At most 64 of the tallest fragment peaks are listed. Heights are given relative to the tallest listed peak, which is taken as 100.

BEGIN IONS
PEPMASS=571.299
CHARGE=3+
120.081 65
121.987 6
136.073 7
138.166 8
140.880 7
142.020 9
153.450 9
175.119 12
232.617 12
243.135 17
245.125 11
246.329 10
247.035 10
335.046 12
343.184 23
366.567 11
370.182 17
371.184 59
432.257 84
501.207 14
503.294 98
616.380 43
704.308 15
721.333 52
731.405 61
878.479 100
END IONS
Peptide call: QMLSNFLFDIAGLSR
P(correct): 99%
Theoretical neutral mass: 1710.8763 Da
Cleavages seen: 7 of 14
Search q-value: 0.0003
Peaks accounted for:
120.08,immonium F
175.12,y1
245.13,y2-17
432.26,y4
503.29,y5
616.38,y6
704.31,b6-17
721.33,b6
731.41,y7
878.48,y8

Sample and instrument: The study covers Spodoptera frugiperda and Trichoplusia ni. Experimental condition: strain: High Five; material: cells; extract: tryptic peptides, high pH reversed-phase prefractionated; method: MaxQuant Andromeda peak list, HCD FTMS. The digest was prepared with trypsin. The software merged each recognised isotope cluster into one peak at charge 1.